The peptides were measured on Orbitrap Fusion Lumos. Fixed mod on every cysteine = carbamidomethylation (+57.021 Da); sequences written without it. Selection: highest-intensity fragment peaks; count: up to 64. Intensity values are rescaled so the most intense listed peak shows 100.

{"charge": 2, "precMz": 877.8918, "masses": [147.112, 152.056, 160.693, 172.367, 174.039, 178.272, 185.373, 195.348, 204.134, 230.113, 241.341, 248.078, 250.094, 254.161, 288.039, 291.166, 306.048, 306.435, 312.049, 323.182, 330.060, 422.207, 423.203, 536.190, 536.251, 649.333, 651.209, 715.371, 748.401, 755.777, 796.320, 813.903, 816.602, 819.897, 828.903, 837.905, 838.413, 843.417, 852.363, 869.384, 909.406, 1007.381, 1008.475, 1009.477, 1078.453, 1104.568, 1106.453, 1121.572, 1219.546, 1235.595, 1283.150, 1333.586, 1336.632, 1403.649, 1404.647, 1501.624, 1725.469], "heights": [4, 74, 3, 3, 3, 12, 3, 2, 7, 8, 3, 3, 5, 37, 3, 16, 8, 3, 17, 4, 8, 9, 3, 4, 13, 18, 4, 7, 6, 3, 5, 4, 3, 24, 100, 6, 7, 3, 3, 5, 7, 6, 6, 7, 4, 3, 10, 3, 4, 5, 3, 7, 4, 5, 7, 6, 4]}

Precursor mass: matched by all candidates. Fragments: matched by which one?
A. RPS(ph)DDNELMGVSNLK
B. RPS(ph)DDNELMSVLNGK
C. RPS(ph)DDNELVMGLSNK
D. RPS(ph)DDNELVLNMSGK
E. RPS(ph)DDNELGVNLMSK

D fits best. Matched b and y ions by option: 8 for A, 9 for B, 10 for C, 15 for D and 8 for E.

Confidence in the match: 99%
Fragment assignments: [(147.112, "y1"), (204.134, "y2"), (291.166, "y3"), (422.207, "y4"), (536.251, "y5"), (649.333, "y6"), (748.401, "y7"), (1104.568, "y10"), (1501.624, "y13"), (254.161, "b2"), (536.190, "b4"), (651.209, "b5"), (1007.381, "b8"), (1106.453, "b9"), (1333.586, "b11"), (1403.649, "y13-H3PO4"), (323.182, "b3-H3PO4"), (796.320, "b7-H3PO4"), (909.406, "b8-H3PO4"), (1008.475, "b9-H3PO4"), (1235.595, "b11-H3PO4"), (1078.453, "a9"), (828.903, "p-H3PO4++"), (869.384, "p-NH3++"), (423.203, "y4 13C"), (1009.477, "b9-H3PO4 13C"), (1404.647, "y13-H3PO4 13C")]